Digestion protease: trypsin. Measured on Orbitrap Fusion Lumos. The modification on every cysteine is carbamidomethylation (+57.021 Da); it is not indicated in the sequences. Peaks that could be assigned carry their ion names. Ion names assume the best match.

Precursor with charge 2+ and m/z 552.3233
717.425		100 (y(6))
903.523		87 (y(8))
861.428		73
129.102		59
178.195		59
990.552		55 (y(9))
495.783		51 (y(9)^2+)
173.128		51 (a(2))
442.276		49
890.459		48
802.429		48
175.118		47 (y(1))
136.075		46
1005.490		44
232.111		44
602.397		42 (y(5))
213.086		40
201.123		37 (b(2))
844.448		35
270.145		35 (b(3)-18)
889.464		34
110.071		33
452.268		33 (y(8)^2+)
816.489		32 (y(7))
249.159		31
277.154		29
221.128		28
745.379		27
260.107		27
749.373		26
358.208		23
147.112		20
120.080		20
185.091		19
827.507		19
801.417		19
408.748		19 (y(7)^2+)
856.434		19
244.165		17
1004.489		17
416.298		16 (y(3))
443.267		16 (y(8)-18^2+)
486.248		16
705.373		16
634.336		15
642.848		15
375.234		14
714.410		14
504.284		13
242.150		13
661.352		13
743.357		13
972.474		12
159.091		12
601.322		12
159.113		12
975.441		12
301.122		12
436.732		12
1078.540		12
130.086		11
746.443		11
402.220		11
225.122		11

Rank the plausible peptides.
LSSVDSVLKR
Assignment confidence: 0.99

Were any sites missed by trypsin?
1; cleavage was missed after K9.

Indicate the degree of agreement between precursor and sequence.
Theory gives m/z 552.3246; the error is then -2.3 ppm.

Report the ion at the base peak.
Peak at m/z 717.425, assigned y(6): the last 6 residues (DSVLKR), charge 1+.

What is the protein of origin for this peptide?
Nck-associated protein 1 (NCKAP1, Q9Y2A7), residues 897 to 906.